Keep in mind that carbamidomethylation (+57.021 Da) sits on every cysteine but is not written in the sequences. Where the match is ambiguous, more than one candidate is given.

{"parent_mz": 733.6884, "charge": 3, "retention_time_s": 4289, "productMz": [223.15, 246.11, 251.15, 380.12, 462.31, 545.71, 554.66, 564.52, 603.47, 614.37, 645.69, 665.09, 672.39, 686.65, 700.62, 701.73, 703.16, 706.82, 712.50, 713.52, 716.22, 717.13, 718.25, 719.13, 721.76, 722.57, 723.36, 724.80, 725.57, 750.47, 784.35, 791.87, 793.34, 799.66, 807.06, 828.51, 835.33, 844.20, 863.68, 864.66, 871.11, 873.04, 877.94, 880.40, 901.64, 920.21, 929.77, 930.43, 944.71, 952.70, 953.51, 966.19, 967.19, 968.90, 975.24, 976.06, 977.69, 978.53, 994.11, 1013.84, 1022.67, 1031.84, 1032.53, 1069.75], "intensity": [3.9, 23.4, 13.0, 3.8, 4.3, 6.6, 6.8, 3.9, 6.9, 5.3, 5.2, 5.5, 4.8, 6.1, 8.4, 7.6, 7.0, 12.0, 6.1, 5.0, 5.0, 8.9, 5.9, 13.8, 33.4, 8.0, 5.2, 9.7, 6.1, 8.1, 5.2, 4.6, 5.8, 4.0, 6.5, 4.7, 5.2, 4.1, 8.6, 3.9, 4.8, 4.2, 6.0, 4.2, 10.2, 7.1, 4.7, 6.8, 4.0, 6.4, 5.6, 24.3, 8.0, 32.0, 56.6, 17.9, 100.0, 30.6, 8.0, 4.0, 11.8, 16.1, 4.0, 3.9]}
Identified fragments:
y2 +AR: 246.11
y6: 700.62
y7 +Q: 828.51
y9 +QL: 1069.75
y15^2+: 901.64
y16^2+ +F: 975.24
y17^2+ +L: 1031.84
b2 +HL: 251.15
b5 +FTD: 614.37
b12^2+: 750.47
b13^2+ +L: 807.06
b14^2+ +I: 863.68
b15^2+ +L: 920.21
y16-18^2+: 966.19
y17-18^2+: 1022.67
a2: 223.15
b16-18^2+ or b16-17^2+: 968.90
b16^2+ or b8: 977.69
Candidates:
1) HLFTDEYADQLQLILDAR and a potassium ion in place of a proton (+37.956 Da), position not fixed by the fragments, fairly confident, 90%

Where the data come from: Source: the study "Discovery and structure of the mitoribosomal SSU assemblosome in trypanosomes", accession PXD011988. The origin of the sample is Trypanosoma brucei brucei TREU927. The sample: strain: TREU927; material: affinity-purified mitoribosomal small subunit assembly intermediate. enzyme=trypsin. Which instrument? LTQ Orbitrap Elite. Expect fragment mass errors of up to 0.5 m/z.